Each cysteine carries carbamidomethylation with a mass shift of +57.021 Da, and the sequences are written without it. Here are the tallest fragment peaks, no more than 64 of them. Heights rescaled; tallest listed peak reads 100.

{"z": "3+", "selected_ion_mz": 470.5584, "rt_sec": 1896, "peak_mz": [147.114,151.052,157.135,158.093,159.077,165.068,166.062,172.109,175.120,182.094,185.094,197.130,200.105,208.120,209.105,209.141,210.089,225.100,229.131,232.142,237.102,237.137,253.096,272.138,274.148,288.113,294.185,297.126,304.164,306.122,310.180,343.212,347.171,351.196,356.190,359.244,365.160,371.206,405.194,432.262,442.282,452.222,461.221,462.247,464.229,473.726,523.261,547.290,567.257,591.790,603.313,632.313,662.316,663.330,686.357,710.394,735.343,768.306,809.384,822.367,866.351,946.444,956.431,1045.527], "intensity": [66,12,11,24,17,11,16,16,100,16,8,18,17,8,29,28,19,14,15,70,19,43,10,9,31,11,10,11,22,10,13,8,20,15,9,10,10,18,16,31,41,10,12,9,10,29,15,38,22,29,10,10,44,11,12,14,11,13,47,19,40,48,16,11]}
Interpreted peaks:
- 158.09: y1-NH3
- 175.12: y1
- 200.11: a2
- 208.12: y3-NH3^2+
- 210.09: b2-H2O
- 274.15: y4^2+
- 304.16: y2
- 365.16: b3
- 405.19: y6^2+
- 432.26: y3
- 464.23: b4
- 473.73: y7^2+
- 523.26: y8^2+
- 547.29: y4
- 591.79: y9^2+
- 662.32: y5
- 809.38: y6
- 946.44: y7
Best match: [Acetyl]-NAHVHFDDKER
Estimated probability: 85%
Chemical formula: C60H88N20O20
Calculated mass: 1408.6484 Da
Error: +3.5 ppm
Share of listed intensity explained: 39%
Cleavages seen: 9 of 10
Observed mass: 1408.653 Da

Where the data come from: The material is from Bombyx mori. Sample conditions: material: whole animal; time: egg, freshly laid (white); stage: egg. The enzyme used for digestion was trypsin. Which instrument and fragmentation? Orbitrap Exploris 480 and HCD.